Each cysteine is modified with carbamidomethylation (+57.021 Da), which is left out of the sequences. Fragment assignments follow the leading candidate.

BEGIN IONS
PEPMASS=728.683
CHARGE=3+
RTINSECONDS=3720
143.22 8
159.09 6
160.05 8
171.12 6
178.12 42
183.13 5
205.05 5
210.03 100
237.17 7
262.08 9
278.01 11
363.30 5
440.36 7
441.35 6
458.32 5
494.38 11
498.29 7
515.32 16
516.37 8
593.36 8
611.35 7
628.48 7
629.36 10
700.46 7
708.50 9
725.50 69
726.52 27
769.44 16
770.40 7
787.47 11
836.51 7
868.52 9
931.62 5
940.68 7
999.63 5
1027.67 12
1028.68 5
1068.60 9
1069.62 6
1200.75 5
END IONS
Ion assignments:
y3: 458.32
y4: 515.32
y5: 628.48
y6: 725.50
y6(2+): 363.30
y8: 940.68
y9: 1027.67
b2: 171.12
b5: 494.38
b7: 708.50
b8: 868.52
b9: 999.63
y3-18: 440.36
y4-17: 498.29
y5-17: 611.35
y7-17: 836.51
y14-18(2+): 787.47
b10-18: 1068.60
a2: 143.22
b6 or y11(2+): 593.36
W immonium: 159.09
y6 iso1: 726.52
y9 iso1: 1028.68
b10-18 iso1: 1069.62
Likeliest peptide: VASVHVDCMSASSQPLGPWR
Reliability: firm
Alternative assignments: none found
Chemical formula: C93H146N28O29S2
Intensity explained: 52%
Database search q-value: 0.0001

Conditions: The proteins underwent trypsin digestion. Fragmentation | HCD. Fragment tolerance: 0.5 m/z.